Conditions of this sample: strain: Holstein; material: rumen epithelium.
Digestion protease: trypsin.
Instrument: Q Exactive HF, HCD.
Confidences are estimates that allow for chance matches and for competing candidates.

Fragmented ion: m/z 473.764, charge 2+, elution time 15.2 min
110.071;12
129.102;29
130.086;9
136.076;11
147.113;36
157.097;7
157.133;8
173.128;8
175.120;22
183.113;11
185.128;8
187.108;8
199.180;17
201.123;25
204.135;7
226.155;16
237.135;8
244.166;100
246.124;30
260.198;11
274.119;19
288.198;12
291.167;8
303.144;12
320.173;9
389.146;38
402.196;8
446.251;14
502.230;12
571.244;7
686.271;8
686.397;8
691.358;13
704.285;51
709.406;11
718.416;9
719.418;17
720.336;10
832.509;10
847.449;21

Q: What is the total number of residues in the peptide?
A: Length: 9 residues.

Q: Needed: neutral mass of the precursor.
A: 945.513 Da, which is the difference m/z − 1.00728 multiplied by 2.

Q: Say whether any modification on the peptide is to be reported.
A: No reportable modification.

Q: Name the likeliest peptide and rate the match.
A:
1) VGVNTSLEK [0.98]

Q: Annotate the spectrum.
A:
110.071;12 ?
129.102;29 a2
130.086;9 y1-NH3
136.076;11 ?
147.113;36 y1
157.097;7 b2
157.133;8 ?
173.128;8 ?
175.120;22 ?
183.113;11 ?
185.128;8 ?
187.108;8 ?
199.180;17 ?
201.123;25 ?
204.135;7 ?
226.155;16 ?
237.135;8 ?
244.166;100 ?
246.124;30 ?
260.198;11 ?
274.119;19 ?
288.198;12 ?
291.167;8 ?
303.144;12 ?
320.173;9 ?
389.146;38 ?
402.196;8 ?
446.251;14 ?
502.230;12 ?
571.244;7 ?
686.271;8 ?
686.397;8 ?
691.358;13 y6
704.285;51 ?
709.406;11 ?
718.416;9 ?
719.418;17 ?
720.336;10 ?
832.509;10 ?
847.449;21 y8

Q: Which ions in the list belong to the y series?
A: y1, y6 and y8.

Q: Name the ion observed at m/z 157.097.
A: m/z 157.097 = b2; the first 2 residues (VG), charge 1+.

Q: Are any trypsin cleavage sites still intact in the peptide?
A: No site was missed.

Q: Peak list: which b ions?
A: b2.